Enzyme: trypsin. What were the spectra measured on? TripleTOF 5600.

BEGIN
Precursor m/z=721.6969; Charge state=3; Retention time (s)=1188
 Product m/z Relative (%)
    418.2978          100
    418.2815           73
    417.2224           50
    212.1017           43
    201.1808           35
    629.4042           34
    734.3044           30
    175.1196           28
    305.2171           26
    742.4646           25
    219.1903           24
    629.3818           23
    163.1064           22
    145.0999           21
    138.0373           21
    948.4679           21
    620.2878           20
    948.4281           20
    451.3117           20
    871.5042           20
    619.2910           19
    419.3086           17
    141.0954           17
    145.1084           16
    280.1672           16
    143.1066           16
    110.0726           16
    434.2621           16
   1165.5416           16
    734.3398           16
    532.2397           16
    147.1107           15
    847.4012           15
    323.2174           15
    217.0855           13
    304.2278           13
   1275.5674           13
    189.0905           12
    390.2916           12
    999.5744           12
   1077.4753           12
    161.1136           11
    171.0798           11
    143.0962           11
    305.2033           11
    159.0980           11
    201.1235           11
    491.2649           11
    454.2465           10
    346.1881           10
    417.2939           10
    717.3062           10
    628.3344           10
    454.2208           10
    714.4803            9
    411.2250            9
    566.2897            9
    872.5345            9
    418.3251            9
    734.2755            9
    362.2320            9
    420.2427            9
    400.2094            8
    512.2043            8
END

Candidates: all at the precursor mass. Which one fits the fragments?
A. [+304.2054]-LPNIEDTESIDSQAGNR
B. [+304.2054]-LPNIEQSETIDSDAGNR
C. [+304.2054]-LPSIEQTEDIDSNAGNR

B, sequence [+304.2054]-LPNIEQSETIDSDAGNR.

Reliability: 0.99
Annotation:
418.2978	b1
417.2224	y4
734.3044	y7
175.1196	y1
742.4646	b4
629.3818	b3
948.4281	y9
871.5042	b5
619.2910	y6
532.2397	y5
847.4012	y8
1275.5674	y12-NH3
999.5744	b6
1077.4753	y10
346.1881	y3
714.4803	a4